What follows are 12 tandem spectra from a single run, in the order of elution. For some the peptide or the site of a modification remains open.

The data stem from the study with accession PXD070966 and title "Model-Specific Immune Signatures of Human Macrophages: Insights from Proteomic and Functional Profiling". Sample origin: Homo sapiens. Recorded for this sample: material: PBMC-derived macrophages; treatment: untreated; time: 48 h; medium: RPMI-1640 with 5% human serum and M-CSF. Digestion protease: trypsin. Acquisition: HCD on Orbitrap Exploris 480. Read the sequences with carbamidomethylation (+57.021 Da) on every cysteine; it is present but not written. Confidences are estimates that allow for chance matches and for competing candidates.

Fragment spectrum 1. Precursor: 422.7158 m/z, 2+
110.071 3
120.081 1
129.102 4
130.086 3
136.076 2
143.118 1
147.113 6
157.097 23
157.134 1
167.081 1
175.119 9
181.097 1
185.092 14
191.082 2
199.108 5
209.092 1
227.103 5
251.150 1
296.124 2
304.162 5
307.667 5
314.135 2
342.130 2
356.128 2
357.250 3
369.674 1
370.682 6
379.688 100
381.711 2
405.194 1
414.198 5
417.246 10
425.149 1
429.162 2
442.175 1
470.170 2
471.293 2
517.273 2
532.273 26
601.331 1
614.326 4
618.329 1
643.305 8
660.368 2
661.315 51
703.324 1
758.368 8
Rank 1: EPM[Oxidation]NPIK, strong, 90%
PTMs: oxidation on M3 | Mass error: +1.2 ppm | Cleavages seen: 4 of 6 | Species: Homo sapiens | Measured neutral mass: 843.417 Da
Ions assigned:
110.071 3 n/a
120.081 1 n/a
129.102 4 y1-H2O
130.086 3 y1-NH3
136.076 2 n/a
143.118 1 n/a
147.113 6 y1
157.097 23 n/a
157.134 1 n/a
167.081 1 n/a
175.119 9 n/a
181.097 1 n/a
185.092 14 n/a
191.082 2 n/a
199.108 5 a2
209.092 1 b2-H2O
227.103 5 b2
251.150 1 n/a
296.124 2 n/a
304.162 5 n/a
307.667 5 n/a
314.135 2 n/a
342.130 2 n/a
356.128 2 b3-H2O
357.250 3 y3
369.674 1 n/a
370.682 6 n/a
379.688 100 n/a
381.711 2 n/a
405.194 1 n/a
414.198 5 p-NH3++
417.246 10 n/a
425.149 1 n/a
429.162 2 n/a
442.175 1 n/a
470.170 2 b4-H2O
471.293 2 y4
517.273 2 n/a
532.273 26 n/a
601.331 1 n/a
614.326 4 n/a
618.329 1 y5
643.305 8 n/a
660.368 2 n/a
661.315 51 n/a
703.324 1 n/a
758.368 8 n/a
Further peaks fit a co-eluting peptide: SPEDLER [z=2] - y1 175.12, b2 185.09, y2 304.16, b3 314.14, y3 417.25, b4 429.16, y4 532.27, y5 661.32, y6 758.37

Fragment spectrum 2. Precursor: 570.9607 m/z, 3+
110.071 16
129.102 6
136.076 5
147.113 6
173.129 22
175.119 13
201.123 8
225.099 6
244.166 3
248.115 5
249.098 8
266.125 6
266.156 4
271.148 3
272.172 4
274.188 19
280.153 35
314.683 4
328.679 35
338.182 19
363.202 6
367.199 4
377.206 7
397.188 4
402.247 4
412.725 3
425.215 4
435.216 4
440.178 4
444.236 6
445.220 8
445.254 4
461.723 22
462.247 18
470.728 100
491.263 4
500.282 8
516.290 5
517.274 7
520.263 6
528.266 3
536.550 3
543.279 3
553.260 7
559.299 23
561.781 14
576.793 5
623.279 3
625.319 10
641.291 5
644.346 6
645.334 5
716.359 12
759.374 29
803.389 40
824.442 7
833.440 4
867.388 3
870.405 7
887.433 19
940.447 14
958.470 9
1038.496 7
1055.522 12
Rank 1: none found
Measured neutral mass: 1709.860 Da

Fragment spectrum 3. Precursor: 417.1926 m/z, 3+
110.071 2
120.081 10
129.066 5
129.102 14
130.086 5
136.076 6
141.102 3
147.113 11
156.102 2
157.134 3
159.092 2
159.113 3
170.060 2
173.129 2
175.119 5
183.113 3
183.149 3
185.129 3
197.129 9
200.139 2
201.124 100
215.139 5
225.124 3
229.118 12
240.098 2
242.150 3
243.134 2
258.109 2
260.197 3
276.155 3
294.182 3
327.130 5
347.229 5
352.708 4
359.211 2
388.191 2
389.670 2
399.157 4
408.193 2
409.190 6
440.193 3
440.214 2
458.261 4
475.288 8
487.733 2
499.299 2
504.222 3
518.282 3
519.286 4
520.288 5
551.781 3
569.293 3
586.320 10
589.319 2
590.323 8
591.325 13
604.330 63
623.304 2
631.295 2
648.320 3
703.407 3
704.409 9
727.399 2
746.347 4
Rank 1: ELGATM[Oxidation]DGFHR, strong, 90%
PTMs: oxidation on M6 | Mass error: +0.2 ppm | Cleavages seen: 5 of 10 | Species: Homo sapiens | Measured neutral mass: 1248.556 Da
Ions assigned:
110.071 2 immonium H
120.081 10 immonium F
129.066 5 n/a
129.102 14 n/a
130.086 5 n/a
136.076 6 n/a
141.102 3 n/a
147.113 11 n/a
156.102 2 n/a
157.134 3 n/a
159.092 2 n/a
159.113 3 n/a
170.060 2 n/a
173.129 2 n/a
175.119 5 y1
183.113 3 n/a
183.149 3 n/a
185.129 3 n/a
197.129 9 n/a
200.139 2 n/a
201.124 100 n/a
215.139 5 a2
225.124 3 b2-H2O
229.118 12 n/a
240.098 2 n/a
242.150 3 n/a
243.134 2 b2
258.109 2 n/a
260.197 3 n/a
276.155 3 n/a
294.182 3 n/a
327.130 5 n/a
347.229 5 n/a
352.708 4 n/a
359.211 2 n/a
388.191 2 n/a
389.670 2 y6++
399.157 4 n/a
408.193 2 y7-CH4SO++
409.190 6 n/a
440.193 3 y7++
440.214 2 n/a
458.261 4 n/a
475.288 8 n/a
487.733 2 n/a
499.299 2 n/a
504.222 3 y9++
518.282 3 n/a
519.286 4 n/a
520.288 5 n/a
551.781 3 n/a
569.293 3 n/a
586.320 10 n/a
589.319 2 n/a
590.323 8 n/a
591.325 13 n/a
604.330 63 n/a
623.304 2 n/a
631.295 2 y5
648.320 3 n/a
703.407 3 n/a
704.409 9 n/a
727.399 2 n/a
746.347 4 n/a

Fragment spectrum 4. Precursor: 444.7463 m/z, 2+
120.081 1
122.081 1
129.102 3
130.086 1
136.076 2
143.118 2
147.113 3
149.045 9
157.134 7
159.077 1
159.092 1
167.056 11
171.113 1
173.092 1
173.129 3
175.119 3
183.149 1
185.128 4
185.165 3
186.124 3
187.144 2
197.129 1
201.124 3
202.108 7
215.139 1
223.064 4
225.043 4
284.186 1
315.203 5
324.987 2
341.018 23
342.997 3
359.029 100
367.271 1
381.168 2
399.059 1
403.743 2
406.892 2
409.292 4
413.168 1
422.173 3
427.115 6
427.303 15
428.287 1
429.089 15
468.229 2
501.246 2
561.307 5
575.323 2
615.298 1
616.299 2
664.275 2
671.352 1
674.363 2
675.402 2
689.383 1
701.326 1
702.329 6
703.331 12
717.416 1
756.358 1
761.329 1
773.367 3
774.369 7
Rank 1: EALM[Oxidation]IPAK, strong, 90%
PTMs: oxidation on M4 | Mass error: -0.7 ppm | Cleavages seen: 4 of 7 | Species: Homo sapiens | Measured neutral mass: 887.478 Da
Ions assigned:
120.081 1 n/a
122.081 1 n/a
129.102 3 y1-H2O
130.086 1 y1-NH3
136.076 2 n/a
143.118 2 n/a
147.113 3 y1
149.045 9 n/a
157.134 7 n/a
159.077 1 n/a
159.092 1 n/a
167.056 11 n/a
171.113 1 n/a
173.092 1 a2
173.129 3 n/a
175.119 3 n/a
183.149 1 n/a
185.128 4 n/a
185.165 3 n/a
186.124 3 n/a
187.144 2 n/a
197.129 1 n/a
201.124 3 y2-NH3
202.108 7 n/a
215.139 1 n/a
223.064 4 n/a
225.043 4 n/a
284.186 1 n/a
315.203 5 y3
324.987 2 n/a
341.018 23 n/a
342.997 3 n/a
359.029 100 n/a
367.271 1 n/a
381.168 2 n/a
399.059 1 n/a
403.743 2 n/a
406.892 2 n/a
409.292 4 n/a
413.168 1 n/a
422.173 3 n/a
427.115 6 n/a
427.303 15 n/a
428.287 1 y4
429.089 15 n/a
468.229 2 n/a
501.246 2 n/a
561.307 5 n/a
575.323 2 y5
615.298 1 n/a
616.299 2 n/a
664.275 2 n/a
671.352 1 n/a
674.363 2 n/a
675.402 2 n/a
689.383 1 n/a
701.326 1 n/a
702.329 6 n/a
703.331 12 n/a
717.416 1 n/a
756.358 1 n/a
761.329 1 n/a
773.367 3 n/a
774.369 7 n/a

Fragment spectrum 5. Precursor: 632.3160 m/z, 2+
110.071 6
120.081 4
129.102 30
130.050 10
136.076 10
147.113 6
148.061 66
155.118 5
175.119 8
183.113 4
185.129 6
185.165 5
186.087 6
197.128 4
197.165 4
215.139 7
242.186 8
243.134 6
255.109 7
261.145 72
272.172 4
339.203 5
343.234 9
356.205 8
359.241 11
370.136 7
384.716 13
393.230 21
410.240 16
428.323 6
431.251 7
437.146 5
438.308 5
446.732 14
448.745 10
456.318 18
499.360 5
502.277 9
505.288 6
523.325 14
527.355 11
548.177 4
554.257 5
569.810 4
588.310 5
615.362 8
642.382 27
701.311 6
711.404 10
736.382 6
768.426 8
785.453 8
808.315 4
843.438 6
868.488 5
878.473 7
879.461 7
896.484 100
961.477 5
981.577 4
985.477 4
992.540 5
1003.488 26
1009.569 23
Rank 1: unassigned
Measured neutral mass: 1262.617 Da

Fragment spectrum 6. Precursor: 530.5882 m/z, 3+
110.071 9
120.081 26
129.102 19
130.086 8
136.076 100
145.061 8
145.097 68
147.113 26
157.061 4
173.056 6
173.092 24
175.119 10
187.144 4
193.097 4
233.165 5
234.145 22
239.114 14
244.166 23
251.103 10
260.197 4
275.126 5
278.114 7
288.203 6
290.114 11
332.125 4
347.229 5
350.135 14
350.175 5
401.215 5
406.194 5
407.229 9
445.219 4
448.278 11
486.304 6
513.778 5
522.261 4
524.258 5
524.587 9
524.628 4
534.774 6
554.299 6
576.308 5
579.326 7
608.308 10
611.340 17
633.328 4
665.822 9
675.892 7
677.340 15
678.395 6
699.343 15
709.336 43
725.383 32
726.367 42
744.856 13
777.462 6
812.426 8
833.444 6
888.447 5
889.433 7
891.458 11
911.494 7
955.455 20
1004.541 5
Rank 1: no peptide assigned
Measured neutral mass: 1588.743 Da
Some peaks fit a peptide that may have been co-isolated: DGYNYTLSK [z=2] - y1 147.11, b2 173.06, y2 234.15, y3 347.23, y4 448.28, y5 611.34, y6 725.38, y7 888.45

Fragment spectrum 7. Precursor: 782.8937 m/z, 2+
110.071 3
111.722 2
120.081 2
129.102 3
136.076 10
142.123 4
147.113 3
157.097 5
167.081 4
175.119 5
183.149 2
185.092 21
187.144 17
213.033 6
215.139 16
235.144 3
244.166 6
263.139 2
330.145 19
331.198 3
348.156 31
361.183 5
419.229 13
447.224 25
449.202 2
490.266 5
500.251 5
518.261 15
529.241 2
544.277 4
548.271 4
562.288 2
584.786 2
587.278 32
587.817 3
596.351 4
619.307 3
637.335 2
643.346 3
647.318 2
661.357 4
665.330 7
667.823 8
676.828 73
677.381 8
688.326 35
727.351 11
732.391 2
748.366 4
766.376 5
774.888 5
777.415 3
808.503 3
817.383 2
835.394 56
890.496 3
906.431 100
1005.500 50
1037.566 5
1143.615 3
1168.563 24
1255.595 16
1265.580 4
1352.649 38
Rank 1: not identified
Measured neutral mass: 1563.773 Da

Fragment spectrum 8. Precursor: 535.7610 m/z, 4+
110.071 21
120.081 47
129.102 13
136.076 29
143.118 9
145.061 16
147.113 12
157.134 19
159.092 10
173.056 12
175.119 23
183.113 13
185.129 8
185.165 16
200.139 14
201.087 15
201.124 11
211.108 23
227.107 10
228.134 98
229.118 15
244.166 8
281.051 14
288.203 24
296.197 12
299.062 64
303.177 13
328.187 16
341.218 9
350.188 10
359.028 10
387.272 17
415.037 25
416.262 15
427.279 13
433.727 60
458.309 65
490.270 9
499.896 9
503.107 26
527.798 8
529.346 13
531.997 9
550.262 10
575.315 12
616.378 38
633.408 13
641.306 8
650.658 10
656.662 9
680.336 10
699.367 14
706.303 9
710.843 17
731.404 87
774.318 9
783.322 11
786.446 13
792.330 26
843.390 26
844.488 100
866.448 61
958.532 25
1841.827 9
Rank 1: DGSTAVHFEHSWGDGVAVLR, strong, 90%
PTMs: none | Mass error: +0.7 ppm | Cleavages seen: 8 of 19 | Species: Homo sapiens | Measured neutral mass: 2139.015 Da
Ions assigned:
110.071 21 immonium H
120.081 47 immonium F
129.102 13 n/a
136.076 29 n/a
143.118 9 n/a
145.061 16 a2
147.113 12 n/a
157.134 19 n/a
159.092 10 immonium W
173.056 12 b2
175.119 23 y1
183.113 13 n/a
185.129 8 n/a
185.165 16 n/a
200.139 14 n/a
201.087 15 n/a
201.124 11 n/a
211.108 23 n/a
227.107 10 n/a
228.134 98 n/a
229.118 15 n/a
244.166 8 n/a
281.051 14 n/a
288.203 24 y2
296.197 12 n/a
299.062 64 n/a
303.177 13 n/a
328.187 16 n/a
341.218 9 n/a
350.188 10 n/a
359.028 10 n/a
387.272 17 y3
415.037 25 n/a
416.262 15 n/a
427.279 13 n/a
433.727 60 n/a
458.309 65 y4
490.270 9 n/a
499.896 9 n/a
503.107 26 n/a
527.798 8 n/a
529.346 13 n/a
531.997 9 n/a
550.262 10 n/a
575.315 12 n/a
616.378 38 n/a
633.408 13 n/a
641.306 8 n/a
650.658 10 n/a
656.662 9 y18+++
680.336 10 n/a
699.367 14 n/a
706.303 9 b13++
710.843 17 n/a
731.404 87 n/a
774.318 9 n/a
783.322 11 b15-H2O++
786.446 13 y8
792.330 26 b15++
843.390 26 n/a
844.488 100 n/a
866.448 61 n/a
958.532 25 n/a
1841.827 9 n/a
Further peaks fit a co-eluting peptide: LNIDSIIQR [z=2] - b2 228.13, y2 303.18, b3 341.22, y3 416.26, y4 529.35, y5 616.38, y6 731.40, y7 844.49, y8 958.53

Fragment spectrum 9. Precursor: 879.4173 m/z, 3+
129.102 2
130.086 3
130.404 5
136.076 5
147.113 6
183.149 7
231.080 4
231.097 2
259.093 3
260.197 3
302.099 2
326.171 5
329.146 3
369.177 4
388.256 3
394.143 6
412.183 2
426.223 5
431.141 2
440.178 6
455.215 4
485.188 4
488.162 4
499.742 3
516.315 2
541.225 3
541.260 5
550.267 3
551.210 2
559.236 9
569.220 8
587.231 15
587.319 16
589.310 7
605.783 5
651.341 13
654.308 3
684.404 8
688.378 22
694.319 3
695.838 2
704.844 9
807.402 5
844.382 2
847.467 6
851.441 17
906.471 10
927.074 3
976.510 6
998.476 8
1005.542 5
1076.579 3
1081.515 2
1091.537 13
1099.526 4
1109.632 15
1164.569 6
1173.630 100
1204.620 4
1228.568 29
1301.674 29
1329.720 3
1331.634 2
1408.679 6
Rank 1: no confident match
Measured neutral mass: 2635.230 Da

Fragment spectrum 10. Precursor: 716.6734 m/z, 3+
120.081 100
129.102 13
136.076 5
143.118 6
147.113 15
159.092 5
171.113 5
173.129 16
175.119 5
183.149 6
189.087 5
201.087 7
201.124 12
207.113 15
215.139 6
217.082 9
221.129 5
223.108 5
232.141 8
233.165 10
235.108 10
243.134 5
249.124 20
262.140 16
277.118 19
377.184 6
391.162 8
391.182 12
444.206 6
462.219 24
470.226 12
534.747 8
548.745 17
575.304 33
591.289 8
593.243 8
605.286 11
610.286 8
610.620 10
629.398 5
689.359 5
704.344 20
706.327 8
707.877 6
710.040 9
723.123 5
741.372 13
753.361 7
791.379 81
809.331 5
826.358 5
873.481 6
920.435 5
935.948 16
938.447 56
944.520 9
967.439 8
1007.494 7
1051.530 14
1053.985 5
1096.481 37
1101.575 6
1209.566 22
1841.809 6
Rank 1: no reliable match
Measured neutral mass: 2146.998 Da

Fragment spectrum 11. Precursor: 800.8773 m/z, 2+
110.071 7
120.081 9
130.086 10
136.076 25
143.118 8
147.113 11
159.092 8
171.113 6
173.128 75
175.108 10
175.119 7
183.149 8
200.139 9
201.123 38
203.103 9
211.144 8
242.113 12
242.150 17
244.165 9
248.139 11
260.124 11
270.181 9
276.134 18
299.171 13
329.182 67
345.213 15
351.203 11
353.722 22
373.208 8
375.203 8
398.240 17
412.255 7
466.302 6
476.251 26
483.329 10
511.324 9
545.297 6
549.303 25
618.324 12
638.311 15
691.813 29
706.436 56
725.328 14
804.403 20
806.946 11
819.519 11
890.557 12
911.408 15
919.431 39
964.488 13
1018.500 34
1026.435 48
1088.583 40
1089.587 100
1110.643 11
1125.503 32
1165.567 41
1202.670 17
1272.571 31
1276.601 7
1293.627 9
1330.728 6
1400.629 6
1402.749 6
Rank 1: unidentified
Measured neutral mass: 1599.740 Da

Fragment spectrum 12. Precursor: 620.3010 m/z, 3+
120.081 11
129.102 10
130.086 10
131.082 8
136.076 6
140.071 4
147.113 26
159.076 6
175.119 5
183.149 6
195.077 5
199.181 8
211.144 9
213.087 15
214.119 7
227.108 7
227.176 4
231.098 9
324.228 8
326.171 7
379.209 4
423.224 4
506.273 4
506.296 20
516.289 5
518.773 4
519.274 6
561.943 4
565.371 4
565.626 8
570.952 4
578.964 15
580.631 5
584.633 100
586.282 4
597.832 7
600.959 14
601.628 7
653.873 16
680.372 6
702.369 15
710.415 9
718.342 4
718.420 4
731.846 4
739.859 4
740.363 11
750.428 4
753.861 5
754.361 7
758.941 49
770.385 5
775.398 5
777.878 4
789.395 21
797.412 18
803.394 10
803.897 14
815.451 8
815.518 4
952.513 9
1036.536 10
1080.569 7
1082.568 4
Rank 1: unknown
Measured neutral mass: 1857.881 Da